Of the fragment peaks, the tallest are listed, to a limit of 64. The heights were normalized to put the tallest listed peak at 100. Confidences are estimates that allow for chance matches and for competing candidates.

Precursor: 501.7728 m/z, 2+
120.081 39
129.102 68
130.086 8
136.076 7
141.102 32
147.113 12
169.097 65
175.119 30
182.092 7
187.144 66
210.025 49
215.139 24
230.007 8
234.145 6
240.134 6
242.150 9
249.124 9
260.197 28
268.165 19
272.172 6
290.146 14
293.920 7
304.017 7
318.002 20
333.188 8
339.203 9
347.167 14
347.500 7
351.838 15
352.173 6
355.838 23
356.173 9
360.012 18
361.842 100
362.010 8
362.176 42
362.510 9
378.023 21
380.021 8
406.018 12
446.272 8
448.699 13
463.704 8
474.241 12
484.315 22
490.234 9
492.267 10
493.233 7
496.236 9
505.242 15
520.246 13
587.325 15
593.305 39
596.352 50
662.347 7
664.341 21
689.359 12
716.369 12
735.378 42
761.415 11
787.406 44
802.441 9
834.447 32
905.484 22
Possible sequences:
1) PAVAAPAYSR (firm)
Modifications: none | Elemental formula: C45H71N13O13 | Monoisotopic mass: 1001.5294 Da | Precursor error: +1.6 ppm | Bond coverage: 6 of 9 | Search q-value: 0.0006 | Protein: Heat shock protein beta-1 (HSPB1, P04792) | Position in protein: 66-75 | Species: Homo sapiens | Neutral mass: 1001.531 Da | Order taken from the database: P6-S9
Explained peaks: 175.119 y1 | 593.305 y5 | 664.341 y6 | 735.378 y7 | 834.447 y8 | 905.484 y9 | 169.097 b2 | 268.165 b3 | 339.203 b4 | 141.102 a2 | 240.134 internal AAP | 242.150 internal AVA | 136.076 immonium Y

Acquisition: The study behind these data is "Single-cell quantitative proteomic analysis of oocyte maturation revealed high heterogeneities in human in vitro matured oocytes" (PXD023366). Source organism: Homo sapiens. Sample details: material: oocyte (single cell); time: germinal vesicle stage; treatment: none (immature). Cleaved with trypsin. Acquired on Q Exactive HF with HCD.